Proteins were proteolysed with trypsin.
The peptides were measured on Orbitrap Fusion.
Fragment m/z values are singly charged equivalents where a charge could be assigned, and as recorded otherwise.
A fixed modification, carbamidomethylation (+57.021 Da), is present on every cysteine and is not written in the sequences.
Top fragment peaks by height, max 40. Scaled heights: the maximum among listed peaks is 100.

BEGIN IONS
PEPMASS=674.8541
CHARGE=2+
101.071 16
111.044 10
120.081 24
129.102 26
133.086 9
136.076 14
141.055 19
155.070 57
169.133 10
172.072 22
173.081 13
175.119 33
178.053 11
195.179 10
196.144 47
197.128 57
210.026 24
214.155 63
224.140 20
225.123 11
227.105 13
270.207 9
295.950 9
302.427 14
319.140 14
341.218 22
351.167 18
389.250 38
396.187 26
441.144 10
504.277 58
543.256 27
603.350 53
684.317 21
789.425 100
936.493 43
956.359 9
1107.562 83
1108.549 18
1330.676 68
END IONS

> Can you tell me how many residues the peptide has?
Peptide length = 11 residues.

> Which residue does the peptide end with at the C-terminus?
Arginine (R).

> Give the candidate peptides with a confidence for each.
QLGNFWVDLTR
Probability correct: 99%
Next best: -

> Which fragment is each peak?
- y6, 789.425
- y9, 1107.562
- a2, 214.155
- y4, 504.277
- y5, 603.350
- y7, 936.493
- y3, 389.250
- y1, 175.119
- b5-NH3, 543.256
- b4-NH3, 396.187
- imm(F), 120.081
- int(GN), 172.072
- b2-H2O, 224.140
- a1, 101.071
- int(GNF), 319.140
- b2-NH3, 225.123

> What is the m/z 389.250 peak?
m/z 389.250 is identified as y3, representing the last 3 residues (LTR), charge 1+.